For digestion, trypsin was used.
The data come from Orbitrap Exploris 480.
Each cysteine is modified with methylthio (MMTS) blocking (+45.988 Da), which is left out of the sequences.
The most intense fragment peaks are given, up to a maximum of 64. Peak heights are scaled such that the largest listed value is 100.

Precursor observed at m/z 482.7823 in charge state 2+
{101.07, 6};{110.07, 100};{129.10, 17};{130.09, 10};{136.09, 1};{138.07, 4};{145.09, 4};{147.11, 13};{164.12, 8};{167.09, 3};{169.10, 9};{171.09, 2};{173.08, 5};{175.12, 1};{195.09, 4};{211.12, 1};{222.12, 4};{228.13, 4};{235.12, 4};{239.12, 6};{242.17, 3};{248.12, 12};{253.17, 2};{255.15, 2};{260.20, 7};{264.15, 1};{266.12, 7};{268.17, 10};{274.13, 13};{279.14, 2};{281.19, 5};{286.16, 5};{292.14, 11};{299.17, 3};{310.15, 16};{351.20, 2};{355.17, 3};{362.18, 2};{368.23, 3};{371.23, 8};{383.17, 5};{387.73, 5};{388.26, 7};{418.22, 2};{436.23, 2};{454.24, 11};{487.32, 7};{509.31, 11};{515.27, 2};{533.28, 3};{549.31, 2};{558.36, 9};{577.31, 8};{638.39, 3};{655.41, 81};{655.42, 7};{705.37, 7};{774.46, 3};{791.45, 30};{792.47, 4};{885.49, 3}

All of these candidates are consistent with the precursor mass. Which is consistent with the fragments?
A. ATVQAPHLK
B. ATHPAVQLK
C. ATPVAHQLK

(B)

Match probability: 99%
Peak labels: H immonium (110.07), y(1)-NH3 (130.09), y(1) (147.11), int(PA) (169.10), int(TH-CO) (211.12), int(VQ) (228.13), int(HP) (235.12), int(TH) (239.12), y(2) (260.20), int(PAV) (268.17), b(3)-H2O (292.14), int(AVQ) (299.17), b(3) (310.15), y(3)-NH3 (371.23), y(3) (388.26), y(4) (487.32), int(PAVQL) (509.31), y(5) (558.36), b(6) (577.31), y(6)-NH3 (638.39), y(6) (655.41), b(7) (705.37), y(7) (792.47)